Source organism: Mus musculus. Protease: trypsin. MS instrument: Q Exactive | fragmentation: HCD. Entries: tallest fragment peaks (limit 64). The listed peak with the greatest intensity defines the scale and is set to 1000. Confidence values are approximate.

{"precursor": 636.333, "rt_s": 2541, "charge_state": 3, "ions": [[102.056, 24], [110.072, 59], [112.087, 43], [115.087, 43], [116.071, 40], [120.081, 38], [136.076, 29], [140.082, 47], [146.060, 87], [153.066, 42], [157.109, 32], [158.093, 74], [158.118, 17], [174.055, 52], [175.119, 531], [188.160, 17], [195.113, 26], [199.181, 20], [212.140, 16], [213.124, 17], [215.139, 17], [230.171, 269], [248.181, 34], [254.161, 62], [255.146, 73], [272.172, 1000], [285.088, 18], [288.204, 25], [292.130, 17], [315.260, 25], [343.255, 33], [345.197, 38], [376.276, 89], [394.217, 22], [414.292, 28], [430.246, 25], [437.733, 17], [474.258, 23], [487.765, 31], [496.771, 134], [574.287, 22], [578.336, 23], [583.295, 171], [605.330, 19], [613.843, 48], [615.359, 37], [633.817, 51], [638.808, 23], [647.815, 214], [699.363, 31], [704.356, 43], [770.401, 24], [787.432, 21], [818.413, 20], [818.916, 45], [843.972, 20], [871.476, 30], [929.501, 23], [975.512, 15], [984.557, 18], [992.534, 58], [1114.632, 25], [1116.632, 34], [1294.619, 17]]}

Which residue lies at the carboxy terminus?
Arginine, i.e. R.

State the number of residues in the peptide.
Peptide length = 15 residues.

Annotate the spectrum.
m/z 175.119: y1
m/z 272.172: y2
m/z 345.197: b1
m/z 787.432: b6
m/z 394.217: b6++
m/z 437.733: b7++
m/z 975.512: b8
m/z 583.295: b9++
m/z 1294.619: b10
m/z 647.815: b10++
m/z 704.356: b11++
m/z 818.413: b13++
m/z 157.109: y1-H2O
m/z 158.093: y1-NH3
m/z 254.161: y2-H2O
m/z 255.146: y2-NH3
m/z 699.363: b5-NH3
m/z 770.401: b6-NH3
m/z 574.287: b9-H2O++
m/z 638.808: b10-H2O++
m/z 292.130: int. TW(kyn)
m/z 102.056: imm. E
m/z 112.087: imm. R-NH3
m/z 230.171: cleaved tag

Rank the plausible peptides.
(tmt)-DRGSAASTW(kyn)ELLDPR
Confidence: good
Other possibilities: -

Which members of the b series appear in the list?
b1, b6, b7, b8, b9, b10, b11 and b13.